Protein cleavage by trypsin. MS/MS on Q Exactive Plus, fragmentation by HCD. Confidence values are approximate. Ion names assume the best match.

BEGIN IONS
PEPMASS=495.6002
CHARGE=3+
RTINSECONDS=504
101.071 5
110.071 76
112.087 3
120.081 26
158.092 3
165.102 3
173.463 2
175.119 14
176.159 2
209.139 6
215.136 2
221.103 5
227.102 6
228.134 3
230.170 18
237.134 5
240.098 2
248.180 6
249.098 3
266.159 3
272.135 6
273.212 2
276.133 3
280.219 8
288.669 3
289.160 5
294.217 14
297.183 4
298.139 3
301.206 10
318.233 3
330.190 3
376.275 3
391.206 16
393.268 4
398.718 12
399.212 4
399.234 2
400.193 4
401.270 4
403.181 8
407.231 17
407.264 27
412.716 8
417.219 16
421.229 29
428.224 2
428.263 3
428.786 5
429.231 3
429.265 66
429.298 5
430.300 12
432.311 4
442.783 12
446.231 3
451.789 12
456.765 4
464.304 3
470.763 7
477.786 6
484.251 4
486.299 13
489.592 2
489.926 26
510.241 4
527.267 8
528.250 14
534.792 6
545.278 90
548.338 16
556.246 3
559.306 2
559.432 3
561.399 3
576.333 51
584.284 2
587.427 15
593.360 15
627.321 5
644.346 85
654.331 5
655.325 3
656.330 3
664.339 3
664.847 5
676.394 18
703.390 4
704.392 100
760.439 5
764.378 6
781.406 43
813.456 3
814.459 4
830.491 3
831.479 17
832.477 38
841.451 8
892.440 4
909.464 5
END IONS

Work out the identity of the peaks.
| m/z | ion |
|---|---|
| 175.119 | y1 +R |
| 289.160 | y2 +N |
| 417.219 | y3 +Q |
| 545.278 | y4 +Q |
| 644.346 | y5 +V |
| 781.406 | y6 +H |
| 391.206 | y6(2+) |
| 909.464 | y7 +Q |
| 301.206 | b1 +[TMT6plex]-A |
| 429.265 | b2 +Q |
| 576.333 | b3 +F |
| 704.392 | b4 +Q |
| 841.451 | b5 +H |
| 421.229 | b5(2+) |
| 470.763 | b6(2+) +V |
| 534.792 | b7(2+) +Q |
| 158.092 | y1-NH3 |
| 272.135 | y2-NH3 |
| 399.212 | y3-H2O |
| 400.193 | y3-NH3 |
| 527.267 | y4-H2O |
| 528.250 | y4-NH3 |
| 627.321 | y5-NH3 |
| 764.378 | y6-NH3 |
| 892.440 | y7-NH3 |
| 584.284 | y9-NH3(2+) |
| 559.306 | b3-NH3 |
| 412.716 | b5-NH3(2+) |
| 273.212 | a1 |
| 401.270 | a2 |
| 548.338 | a3 |
| 676.394 | a4 |
| 813.456 | a5 |
| 489.926 | precursor-NH3(3+) |
| 209.139 | int. HV-CO |
| 228.134 | int. VQ |
| 237.134 | int. HV |
| 276.133 | int. QF |
| 101.071 | imm(Q) |
| 110.071 | imm(H) |
| 112.087 | imm(R-NH3) |
| 120.081 | imm(F) |
| 230.170 | whole tag |

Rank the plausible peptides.
#1 [TMT6plex]-AQFQHVQQNR	99%